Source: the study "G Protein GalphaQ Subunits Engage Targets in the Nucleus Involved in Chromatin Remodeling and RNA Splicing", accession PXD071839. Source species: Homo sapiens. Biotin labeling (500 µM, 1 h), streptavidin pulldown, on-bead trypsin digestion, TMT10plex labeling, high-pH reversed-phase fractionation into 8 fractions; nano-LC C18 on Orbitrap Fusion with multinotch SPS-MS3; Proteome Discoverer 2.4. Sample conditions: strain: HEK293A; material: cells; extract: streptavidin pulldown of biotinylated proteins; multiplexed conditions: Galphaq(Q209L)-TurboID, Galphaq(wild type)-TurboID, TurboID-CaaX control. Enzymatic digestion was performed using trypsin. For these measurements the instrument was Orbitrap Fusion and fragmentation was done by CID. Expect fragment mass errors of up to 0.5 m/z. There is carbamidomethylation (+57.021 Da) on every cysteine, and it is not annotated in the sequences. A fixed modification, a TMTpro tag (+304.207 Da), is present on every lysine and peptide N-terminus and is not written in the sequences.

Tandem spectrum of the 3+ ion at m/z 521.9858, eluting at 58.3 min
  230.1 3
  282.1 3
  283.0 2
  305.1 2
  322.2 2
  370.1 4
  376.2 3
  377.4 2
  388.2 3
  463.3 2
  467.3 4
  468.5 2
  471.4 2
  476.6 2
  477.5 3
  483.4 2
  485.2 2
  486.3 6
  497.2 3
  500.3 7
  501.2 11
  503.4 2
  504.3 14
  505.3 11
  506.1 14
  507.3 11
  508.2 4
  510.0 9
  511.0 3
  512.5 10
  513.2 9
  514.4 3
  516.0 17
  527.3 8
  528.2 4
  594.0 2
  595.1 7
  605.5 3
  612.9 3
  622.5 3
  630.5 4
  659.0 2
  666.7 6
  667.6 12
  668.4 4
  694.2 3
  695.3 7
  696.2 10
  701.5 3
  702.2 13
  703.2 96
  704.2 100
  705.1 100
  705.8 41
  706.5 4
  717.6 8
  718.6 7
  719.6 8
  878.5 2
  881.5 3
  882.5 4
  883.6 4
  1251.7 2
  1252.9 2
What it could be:
1) ASAAKPPTGR, probability 0.90
Modifications: only the fixed ones
Formula: C56[13C]14H120N16[15N]4O19
Theoretical neutral mass: 1562.9390 Da
Explained intensity: 6%
Cleavages seen: 5 of 9
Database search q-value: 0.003
From protein: Protein cordon-bleu (COBL, O75128)
Neutral mass: 1562.936 Da
Residues whose order the peaks leave open: P6-R10
Assigned peaks:
- 376.2: b1
- 463.3: b2
- 516.0: y7++
- 527.3: y5
- 595.1: y9++
- 605.5: b4